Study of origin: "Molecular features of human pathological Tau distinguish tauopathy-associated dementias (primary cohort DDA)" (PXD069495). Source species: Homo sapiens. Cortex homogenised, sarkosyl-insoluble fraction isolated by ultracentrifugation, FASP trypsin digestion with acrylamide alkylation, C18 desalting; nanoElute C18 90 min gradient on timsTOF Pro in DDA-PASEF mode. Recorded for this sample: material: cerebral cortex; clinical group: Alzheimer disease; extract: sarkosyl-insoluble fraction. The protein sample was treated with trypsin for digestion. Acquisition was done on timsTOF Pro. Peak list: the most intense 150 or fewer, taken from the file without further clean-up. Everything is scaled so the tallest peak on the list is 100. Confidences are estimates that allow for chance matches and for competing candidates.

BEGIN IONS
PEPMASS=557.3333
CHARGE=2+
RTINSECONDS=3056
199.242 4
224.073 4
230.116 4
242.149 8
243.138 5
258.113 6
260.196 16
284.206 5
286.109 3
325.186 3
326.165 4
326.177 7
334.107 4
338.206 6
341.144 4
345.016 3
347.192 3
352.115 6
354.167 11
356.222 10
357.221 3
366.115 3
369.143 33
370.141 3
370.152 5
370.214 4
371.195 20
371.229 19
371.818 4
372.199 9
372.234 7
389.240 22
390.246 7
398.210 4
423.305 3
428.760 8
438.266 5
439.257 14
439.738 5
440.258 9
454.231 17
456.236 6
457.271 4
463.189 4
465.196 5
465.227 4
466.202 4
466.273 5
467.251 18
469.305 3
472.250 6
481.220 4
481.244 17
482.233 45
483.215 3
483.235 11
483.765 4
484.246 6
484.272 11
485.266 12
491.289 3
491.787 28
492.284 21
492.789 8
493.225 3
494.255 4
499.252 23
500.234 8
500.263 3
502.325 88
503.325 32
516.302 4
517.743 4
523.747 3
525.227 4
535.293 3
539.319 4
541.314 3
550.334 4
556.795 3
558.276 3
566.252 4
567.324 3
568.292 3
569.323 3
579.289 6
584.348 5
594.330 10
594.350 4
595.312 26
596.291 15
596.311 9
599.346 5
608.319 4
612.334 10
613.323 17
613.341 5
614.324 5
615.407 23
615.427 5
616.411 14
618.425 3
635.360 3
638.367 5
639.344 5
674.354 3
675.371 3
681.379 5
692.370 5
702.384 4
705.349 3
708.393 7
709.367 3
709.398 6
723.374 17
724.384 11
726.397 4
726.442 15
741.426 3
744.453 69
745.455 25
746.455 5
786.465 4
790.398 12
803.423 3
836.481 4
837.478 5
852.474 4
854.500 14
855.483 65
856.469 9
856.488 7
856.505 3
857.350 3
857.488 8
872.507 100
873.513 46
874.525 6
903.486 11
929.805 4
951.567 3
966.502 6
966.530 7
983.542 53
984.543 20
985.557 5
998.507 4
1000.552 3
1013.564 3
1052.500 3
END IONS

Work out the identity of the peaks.
260.196 [y2 +LK], 389.240 [y3 +E], 502.325 [y4 +L], 615.407 [y5 +I], 744.453 [y6 +E], 872.507 [y7 +Q], 242.149 [b2 +LQ], 370.214 [b3 +Q], 499.252 [b4 +E], 612.334 [b5 +I], 371.229 [y3-18], 726.442 [y6-18], 854.500 [y7-18], 855.483 [y7-17], 983.542 [y8-17], 491.787 [y8-18^2+], 481.244 [b4-18], 594.330 [b5-18], 595.312 [b5-17], 708.393 [b6-17], 371.195 [internal QEI], 469.305 [internal ILEL], 372.199 [internal QEI M+1], 372.234 [y3-18 M+1], 390.246 [y3 M+1], 503.325 [y4 M+1], 596.311 [b5-17 M+1], 613.341 [b5 M+1], 616.411 [y5 M+1], 709.398 [b6-17 M+1], 745.455 [y6 M+1], 746.455 [y6 M+2], 856.488 [y7-17 M+1], 873.513 [y7 M+1], 984.543 [y8-17 M+1]

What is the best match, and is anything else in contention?
1. LQQEILELK, high, 99%

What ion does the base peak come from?
That peak, m/z 872.507, is y7: the last 7 residues (QEILELK), charge 1+.